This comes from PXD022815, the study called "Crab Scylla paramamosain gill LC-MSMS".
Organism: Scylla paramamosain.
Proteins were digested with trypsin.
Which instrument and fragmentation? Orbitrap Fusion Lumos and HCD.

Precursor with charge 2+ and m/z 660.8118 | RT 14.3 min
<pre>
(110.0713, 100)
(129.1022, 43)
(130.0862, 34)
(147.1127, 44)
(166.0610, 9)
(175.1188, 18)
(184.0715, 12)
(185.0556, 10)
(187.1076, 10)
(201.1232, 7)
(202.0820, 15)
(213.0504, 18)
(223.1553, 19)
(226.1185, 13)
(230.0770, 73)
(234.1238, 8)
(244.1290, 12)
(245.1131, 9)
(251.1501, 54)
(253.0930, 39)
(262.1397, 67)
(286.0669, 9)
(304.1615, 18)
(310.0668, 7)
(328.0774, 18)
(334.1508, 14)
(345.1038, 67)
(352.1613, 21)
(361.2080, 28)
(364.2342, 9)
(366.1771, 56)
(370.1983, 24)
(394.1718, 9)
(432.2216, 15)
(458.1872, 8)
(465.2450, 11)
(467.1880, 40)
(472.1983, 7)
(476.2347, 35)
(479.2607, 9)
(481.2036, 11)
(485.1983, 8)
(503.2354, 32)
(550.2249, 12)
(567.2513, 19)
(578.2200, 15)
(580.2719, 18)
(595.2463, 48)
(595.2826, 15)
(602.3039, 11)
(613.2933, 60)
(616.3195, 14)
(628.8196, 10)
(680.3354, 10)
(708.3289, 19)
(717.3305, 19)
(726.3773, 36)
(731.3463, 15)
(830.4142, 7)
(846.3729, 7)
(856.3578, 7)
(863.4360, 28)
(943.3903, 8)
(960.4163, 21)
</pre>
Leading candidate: NDDIHLHDVDK - near certain, 99%
Mods: none
Intensity explained: 80%
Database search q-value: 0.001
Order taken from the database: N1-D2
Annotation:
<pre>
(110.0713, 100) [imm(H)]
(129.1022, 43) [y1-H2O]
(130.0862, 34) [y1-NH3]
(147.1127, 44) [y1]
(166.0610, 9) [?]
(175.1188, 18) [?]
(184.0715, 12) [?]
(185.0556, 10) [?]
(187.1076, 10) [?]
(201.1232, 7) [?]
(202.0820, 15) [a2]
(213.0504, 18) [b2-NH3]
(223.1553, 19) [int. IH-CO]
(226.1185, 13) [?]
(230.0770, 73) [b2]
(234.1238, 8) [?]
(244.1290, 12) [y2-H2O]
(245.1131, 9) [y2-NH3]
(251.1501, 54) [int. IH]
(253.0930, 39) [int. HD]
(262.1397, 67) [y2]
(286.0669, 9) [?]
(304.1615, 18) [?]
(310.0668, 7) [?]
(328.0774, 18) [b3-NH3]
(334.1508, 14) [?]
(345.1038, 67) [b3]
(352.1613, 21) [int. HDV]
(361.2080, 28) [y3]
(364.2342, 9) [int. IHL]
(366.1771, 56) [int. DIH]
(370.1983, 24) [?]
(394.1718, 9) [?]
(432.2216, 15) [y7^2+]
(458.1872, 8) [b4]
(465.2450, 11) [int. LHDV]
(467.1880, 40) [int. HDVD]
(472.1983, 7) [b8-NH3^2+]
(476.2347, 35) [y4]
(479.2607, 9) [int. DIHL]
(481.2036, 11) [int. DDIH]
(485.1983, 8) [?]
(503.2354, 32) [int. HLHD]
(550.2249, 12) [?]
(567.2513, 19) [a5]
(578.2200, 15) [b5-NH3]
(580.2719, 18) [?]
(595.2463, 48) [b5]
(595.2826, 15) [y5-H2O]
(602.3039, 11) [?]
(613.2933, 60) [y5]
(616.3195, 14) [?]
(628.8196, 10) [?]
(680.3354, 10) [a6]
(708.3289, 19) [b6]
(717.3305, 19) [?]
(726.3773, 36) [y6]
(731.3463, 15) [?]
(830.4142, 7) [?]
(846.3729, 7) [?]
(856.3578, 7) [?]
(863.4360, 28) [y7]
(943.3903, 8) [b8-NH3]
(960.4163, 21) [b8]
</pre>